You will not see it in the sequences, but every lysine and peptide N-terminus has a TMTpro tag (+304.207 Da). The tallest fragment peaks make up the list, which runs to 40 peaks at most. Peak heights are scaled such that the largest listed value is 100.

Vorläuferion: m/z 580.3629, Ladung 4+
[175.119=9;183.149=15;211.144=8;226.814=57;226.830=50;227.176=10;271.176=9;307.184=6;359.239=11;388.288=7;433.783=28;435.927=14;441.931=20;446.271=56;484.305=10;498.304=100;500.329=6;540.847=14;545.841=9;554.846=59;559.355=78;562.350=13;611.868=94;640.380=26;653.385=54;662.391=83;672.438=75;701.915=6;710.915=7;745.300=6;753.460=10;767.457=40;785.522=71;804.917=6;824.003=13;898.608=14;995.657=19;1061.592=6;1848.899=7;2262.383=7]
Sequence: EKEINTPILILSALR
Reliability: highly likely
Mods: only the fixed ones; Chemical formula: C93[13C]14H186N22[15N]4O29; Theoretical neutral mass: 2317.4230 Da; Bond coverage: 12 of 14; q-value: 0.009; Source protein: Two component response regulator (ragA, Q6MHZ0); Position in protein: 68-82; Measured neutral mass: 2317.422 Da; Order not shown by the fragments: E1-K2, A13-L14
Explained peaks: 175.119 (y1) | 183.149 (PI-CO internal) | 211.144 (PI internal) | 227.176 (IL internal) | 271.176 (y2-NH3) | 359.239 (y3) | 433.783 (b2++) | 446.271 (y4) | 498.304 (b3++) | 545.841 (b4-H2O++) | 554.846 (b4++) | 559.355 (y5) | 562.350 (KE internal) | 611.868 (b5++) | 653.385 (b6-H2O++) | 662.391 (b6++) | 672.438 (y6) | 701.915 (b7-H2O++) | 710.915 (b7++) | 767.457 (b8++) | 785.522 (y7) | 824.003 (b9++) | 898.608 (y8) | 995.657 (y9)

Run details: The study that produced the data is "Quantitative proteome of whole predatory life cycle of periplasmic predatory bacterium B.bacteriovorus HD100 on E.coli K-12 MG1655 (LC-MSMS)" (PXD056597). The sample was taken from Bdellovibrio bacteriovorus HD100. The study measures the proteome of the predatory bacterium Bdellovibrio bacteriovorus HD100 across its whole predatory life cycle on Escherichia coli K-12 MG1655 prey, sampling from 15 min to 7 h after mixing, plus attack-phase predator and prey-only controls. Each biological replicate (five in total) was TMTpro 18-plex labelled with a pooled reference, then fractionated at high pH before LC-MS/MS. Experimental condition: strain: HD100 and K-12 MG1655; material: cell pellet; genotype: wild type; medium: Ca/HEPES buffer. Digestion: trypsin. Instrument of acquisition: Orbitrap Fusion Lumos.